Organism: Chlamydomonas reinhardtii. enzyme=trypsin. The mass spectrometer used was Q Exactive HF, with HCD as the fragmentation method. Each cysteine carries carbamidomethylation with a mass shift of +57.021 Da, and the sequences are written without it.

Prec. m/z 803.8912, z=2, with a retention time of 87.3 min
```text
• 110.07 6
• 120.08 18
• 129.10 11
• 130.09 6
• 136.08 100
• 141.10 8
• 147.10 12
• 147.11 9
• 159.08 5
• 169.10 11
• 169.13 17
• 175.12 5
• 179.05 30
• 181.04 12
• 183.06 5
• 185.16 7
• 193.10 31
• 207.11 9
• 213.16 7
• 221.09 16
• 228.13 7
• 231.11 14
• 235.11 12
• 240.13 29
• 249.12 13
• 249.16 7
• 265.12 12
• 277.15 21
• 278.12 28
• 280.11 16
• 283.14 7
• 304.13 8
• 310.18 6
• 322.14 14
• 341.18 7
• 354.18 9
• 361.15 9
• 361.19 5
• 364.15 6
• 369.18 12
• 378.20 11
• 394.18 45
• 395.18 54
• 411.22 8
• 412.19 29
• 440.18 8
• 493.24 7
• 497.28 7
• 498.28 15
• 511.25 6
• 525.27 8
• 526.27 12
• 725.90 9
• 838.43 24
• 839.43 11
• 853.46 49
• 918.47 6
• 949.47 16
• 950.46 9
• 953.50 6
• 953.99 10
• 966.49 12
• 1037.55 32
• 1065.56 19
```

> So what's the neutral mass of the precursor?
1605.768 Da, where the mass equals 2 times (m/z − 1.00728).

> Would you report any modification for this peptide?
No.

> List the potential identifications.
#1 GYTGYVQGLQETYK - 99%

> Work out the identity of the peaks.
129.10  y1-H2O
130.09  y1-NH3
136.08  imm(Y)
147.11  y1
193.10  a2
221.09  b2
304.13  b3-H2O
310.18  y2
322.14  b3
361.15  b4-H2O
411.22  y3
838.43  y7
966.49  y8
1065.56  y9

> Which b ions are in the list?
b2 and b3.